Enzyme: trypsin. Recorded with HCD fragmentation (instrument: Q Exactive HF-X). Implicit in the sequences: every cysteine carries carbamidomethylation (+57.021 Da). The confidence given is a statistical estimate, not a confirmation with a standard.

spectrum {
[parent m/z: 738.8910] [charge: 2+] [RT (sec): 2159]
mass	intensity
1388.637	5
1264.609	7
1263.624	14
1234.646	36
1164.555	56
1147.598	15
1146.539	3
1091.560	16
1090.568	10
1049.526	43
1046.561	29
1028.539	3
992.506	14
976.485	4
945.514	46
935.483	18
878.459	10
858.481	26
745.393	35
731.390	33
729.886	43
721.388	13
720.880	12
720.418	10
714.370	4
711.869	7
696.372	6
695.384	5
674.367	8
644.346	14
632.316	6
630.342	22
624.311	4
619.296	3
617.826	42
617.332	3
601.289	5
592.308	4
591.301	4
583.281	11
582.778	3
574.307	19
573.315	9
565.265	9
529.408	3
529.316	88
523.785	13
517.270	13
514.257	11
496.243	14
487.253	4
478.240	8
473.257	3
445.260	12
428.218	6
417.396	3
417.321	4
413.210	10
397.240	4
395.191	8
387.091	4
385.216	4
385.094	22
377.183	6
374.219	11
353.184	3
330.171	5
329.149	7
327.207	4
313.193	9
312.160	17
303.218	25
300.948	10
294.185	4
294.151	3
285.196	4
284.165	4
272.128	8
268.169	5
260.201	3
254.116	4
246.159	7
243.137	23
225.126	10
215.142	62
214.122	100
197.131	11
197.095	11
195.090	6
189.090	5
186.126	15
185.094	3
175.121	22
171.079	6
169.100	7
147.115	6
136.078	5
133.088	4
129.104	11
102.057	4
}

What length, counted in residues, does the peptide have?
It has 13 residues.

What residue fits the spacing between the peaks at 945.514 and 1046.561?
The separation is 101.047, consistent with threonine (T) at residue mass 101.048.

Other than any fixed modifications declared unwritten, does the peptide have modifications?
No modifications to list.

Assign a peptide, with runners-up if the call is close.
{"EISTTSLTDPEKR": "99%"}

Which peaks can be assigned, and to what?
m/z 175.121: y1
m/z 303.218: y2
m/z 529.316: y4
m/z 644.346: y5
m/z 745.393: y6
m/z 858.481: y7
m/z 945.514: y8
m/z 473.257: y8++
m/z 1046.561: y9
m/z 523.785: y9++
m/z 574.307: y10++
m/z 1234.646: y11
m/z 617.826: y11++
m/z 674.367: y12++
m/z 243.137: b2
m/z 330.171: b3
m/z 619.296: b6
m/z 225.126: b2-H2O
m/z 312.160: b3-H2O
m/z 413.210: b4-H2O
m/z 514.257: b5-H2O
m/z 601.289: b6-H2O
m/z 714.370: b7-H2O
m/z 102.057: a1
m/z 215.142: a2
m/z 729.886: prec-H2O++
m/z 171.079: internal ST-H2O
m/z 189.090: internal ST

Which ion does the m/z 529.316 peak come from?
Peak m/z 529.316 -> y4: the last 4 residues (PEKR), charge 1+.

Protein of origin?
Peptide ABC transporter substrate-binding protein (RAK27_15785, A0AAW9K989, Carnobacterium maltaromaticum), residues 495 to 507.

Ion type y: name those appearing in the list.
y1, y2, y4, y5, y6, y7, y8, y9, y10, y11 and y12.

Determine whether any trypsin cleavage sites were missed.
It contains 1, located after K12.